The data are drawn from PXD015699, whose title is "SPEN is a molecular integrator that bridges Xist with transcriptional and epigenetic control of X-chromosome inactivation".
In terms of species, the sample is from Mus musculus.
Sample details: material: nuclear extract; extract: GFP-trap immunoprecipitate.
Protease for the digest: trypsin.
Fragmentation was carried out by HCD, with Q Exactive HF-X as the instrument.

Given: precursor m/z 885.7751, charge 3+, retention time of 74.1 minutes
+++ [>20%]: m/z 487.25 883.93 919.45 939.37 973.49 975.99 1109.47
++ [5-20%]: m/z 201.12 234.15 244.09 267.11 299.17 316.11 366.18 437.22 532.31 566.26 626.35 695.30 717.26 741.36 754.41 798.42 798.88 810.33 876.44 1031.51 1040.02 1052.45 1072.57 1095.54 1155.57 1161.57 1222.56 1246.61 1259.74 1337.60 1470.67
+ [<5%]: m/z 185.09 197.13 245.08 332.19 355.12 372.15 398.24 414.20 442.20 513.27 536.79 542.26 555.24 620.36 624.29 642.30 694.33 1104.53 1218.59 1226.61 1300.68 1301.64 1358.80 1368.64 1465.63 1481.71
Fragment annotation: 332.19 = y3, 532.31 = y5, 876.44 = y8, 973.49 = y9, 487.25 = y9(2+), 1072.57 = y10, 536.79 = y10(2+), 1300.68 = y12, 299.17 = b3, 398.24 = b4, 513.27 = b5, 626.35 = b6, 754.41 = b7, 1155.57 = b12, 1226.61 = b13, 1470.67 = b15, 244.09 = internal DGA, 316.11 = internal AED, 442.20 = internal PSEQ
Hits:
1. GLQVDLQSDGAAAEDIVPSEQSLGQK (99%)
PTMs: none; Molecular formula: C111H183N31O44; Theoretical neutral mass: 2654.3035 Da; Error: -0.0 ppm; Cleavages seen: 14 of 25; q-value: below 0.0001; Order not shown by the fragments: G1-Q3, S8-A12, S19-Q21, S22-L23, G24-K26